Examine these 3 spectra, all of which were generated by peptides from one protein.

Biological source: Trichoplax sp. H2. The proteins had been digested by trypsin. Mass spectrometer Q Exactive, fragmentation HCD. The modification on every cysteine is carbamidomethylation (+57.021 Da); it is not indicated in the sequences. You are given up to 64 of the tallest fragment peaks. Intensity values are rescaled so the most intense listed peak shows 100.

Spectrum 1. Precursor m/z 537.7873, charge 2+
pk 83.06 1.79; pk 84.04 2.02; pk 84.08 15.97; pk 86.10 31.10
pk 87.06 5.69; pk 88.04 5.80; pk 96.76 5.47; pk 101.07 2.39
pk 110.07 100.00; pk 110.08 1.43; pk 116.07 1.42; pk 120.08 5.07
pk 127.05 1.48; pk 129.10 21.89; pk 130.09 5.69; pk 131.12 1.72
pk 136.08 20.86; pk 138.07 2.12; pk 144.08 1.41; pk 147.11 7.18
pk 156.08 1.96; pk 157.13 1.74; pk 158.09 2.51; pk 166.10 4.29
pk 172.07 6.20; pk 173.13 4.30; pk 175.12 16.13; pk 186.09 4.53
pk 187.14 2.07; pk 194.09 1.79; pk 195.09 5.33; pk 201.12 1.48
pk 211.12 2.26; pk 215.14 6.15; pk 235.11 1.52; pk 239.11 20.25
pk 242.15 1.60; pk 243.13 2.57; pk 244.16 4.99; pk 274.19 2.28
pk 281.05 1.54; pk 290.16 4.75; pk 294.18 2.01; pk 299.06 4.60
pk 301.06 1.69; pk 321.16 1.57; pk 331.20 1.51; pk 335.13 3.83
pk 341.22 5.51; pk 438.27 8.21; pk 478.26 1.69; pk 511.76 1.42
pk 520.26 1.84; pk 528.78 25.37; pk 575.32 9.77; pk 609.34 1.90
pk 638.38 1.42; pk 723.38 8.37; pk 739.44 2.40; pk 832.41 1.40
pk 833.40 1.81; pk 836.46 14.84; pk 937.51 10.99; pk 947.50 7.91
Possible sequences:
  HTLNALSYR | 99%
Labelled peaks: 86.10 is L/I immonium, 87.06 is N immonium, 110.07 is H immonium, 136.08 is Y immonium, 158.09 is y1-NH3, 173.13 is internal LS-CO, 175.12 is y1, 186.09 is internal NA, 187.14 is internal TL-CO, 201.12 is internal LS, 211.12 is a2, 215.14 is internal TL, 239.11 is b2, 321.16 is y2-NH3, 528.78 is precursor-H2O++, 609.34 is y5, 723.38 is y6, 836.46 is y7, 937.51 is y8

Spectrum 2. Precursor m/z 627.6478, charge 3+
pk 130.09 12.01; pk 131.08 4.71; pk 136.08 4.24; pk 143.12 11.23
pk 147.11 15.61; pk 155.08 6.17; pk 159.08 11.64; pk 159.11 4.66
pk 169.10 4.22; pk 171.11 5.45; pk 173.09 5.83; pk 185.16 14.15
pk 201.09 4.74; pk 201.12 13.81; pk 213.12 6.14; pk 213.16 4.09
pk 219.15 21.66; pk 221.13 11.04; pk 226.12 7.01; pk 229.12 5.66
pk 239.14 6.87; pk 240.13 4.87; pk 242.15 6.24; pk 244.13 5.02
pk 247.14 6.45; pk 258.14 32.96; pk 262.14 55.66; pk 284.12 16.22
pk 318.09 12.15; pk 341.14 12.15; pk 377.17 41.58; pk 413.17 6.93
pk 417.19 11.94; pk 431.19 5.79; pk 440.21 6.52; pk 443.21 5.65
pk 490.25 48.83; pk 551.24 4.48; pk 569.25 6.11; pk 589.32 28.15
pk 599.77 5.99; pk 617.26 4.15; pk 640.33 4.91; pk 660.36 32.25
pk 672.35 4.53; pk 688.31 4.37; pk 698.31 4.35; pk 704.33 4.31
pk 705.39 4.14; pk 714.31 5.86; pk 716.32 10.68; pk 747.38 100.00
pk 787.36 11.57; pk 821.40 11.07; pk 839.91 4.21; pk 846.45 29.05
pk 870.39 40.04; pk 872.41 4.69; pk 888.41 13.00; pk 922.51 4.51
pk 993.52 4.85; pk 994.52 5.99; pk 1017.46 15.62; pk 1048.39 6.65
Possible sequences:
  VGPADEFATFVSAVIDDK | 99%
Labelled peaks: 130.09 is y1-NH3, 131.08 is internal SA-CO, 143.12 is internal AV-CO, 147.11 is y1, 155.08 is internal GP, 159.08 is internal SA, 169.10 is internal PA, 171.11 is internal AV, 173.09 is internal AT, 201.12 is internal ID-CO, 219.15 is internal FV-CO, 226.12 is internal GPA, 229.12 is internal ID, 240.13 is internal VSA-H2O, 244.13 is y2-H2O, 247.14 is internal FV, 258.14 is internal VSA, 262.14 is y2, 284.12 is internal PAD, 341.14 is internal GPAD, 377.17 is y3, 413.17 is internal PADE, 440.21 is b5, 443.21 is internal VIDD, 490.25 is y4, 551.24 is b6-H2O, 569.25 is b6, 589.32 is y5, 660.36 is y6, 698.31 is b7-H2O, 716.32 is b7, 747.38 is y7, 787.36 is b8, 846.45 is y8, 870.39 is b9-H2O, 888.41 is b9, 993.52 is y9, 994.52 is y9 isotope, 1017.46 is b10-H2O

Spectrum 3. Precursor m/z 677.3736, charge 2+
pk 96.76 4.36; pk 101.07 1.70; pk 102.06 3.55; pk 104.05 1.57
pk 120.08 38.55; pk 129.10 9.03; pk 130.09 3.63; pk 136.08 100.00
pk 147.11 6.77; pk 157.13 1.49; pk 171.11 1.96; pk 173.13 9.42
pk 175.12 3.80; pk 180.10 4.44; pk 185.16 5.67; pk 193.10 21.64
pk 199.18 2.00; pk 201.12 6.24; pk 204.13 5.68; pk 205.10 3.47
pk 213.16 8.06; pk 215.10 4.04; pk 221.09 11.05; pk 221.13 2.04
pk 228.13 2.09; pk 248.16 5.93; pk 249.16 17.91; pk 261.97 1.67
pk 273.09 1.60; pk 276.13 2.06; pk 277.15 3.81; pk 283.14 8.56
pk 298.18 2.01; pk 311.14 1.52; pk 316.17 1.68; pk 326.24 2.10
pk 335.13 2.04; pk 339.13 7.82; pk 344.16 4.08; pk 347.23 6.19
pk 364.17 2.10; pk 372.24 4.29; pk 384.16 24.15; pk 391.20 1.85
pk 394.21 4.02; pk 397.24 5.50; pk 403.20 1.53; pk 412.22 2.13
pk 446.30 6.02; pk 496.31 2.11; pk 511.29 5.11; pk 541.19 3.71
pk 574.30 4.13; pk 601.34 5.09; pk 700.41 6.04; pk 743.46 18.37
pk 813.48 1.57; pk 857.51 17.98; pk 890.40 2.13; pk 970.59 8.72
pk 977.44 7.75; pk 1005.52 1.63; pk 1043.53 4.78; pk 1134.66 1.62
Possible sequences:
  GYYINPTVVVTK | 99%
Labelled peaks: 129.10 is y1-H2O, 130.09 is y1-NH3, 136.08 is Y immonium, 147.11 is y1, 173.13 is internal TV-CO, 193.10 is a2, 201.12 is internal TV, 221.09 is b2, 228.13 is internal IN, 248.16 is y2, 249.16 is internal YI-CO, 277.15 is internal YI, 298.18 is internal PTV, 347.23 is y3, 372.24 is y7++, 384.16 is b3, 391.20 is internal YIN, 397.24 is internal PTVV, 412.22 is internal NPTV, 446.30 is y4, 496.31 is internal PTVVV, 743.46 is y7, 857.51 is y8, 970.59 is y9

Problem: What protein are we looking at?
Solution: Multifunctional fusion protein (TRIADDRAFT_26837, B3S075, Trichoplax adhaerens).

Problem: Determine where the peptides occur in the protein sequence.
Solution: HTLNALSYR (162-170), VGPADEFATFVSAVIDDK (349-366), GYYINPTVVVTK (397-408).

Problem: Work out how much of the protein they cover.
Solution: They account for 39 of the protein's 535 residues (7%).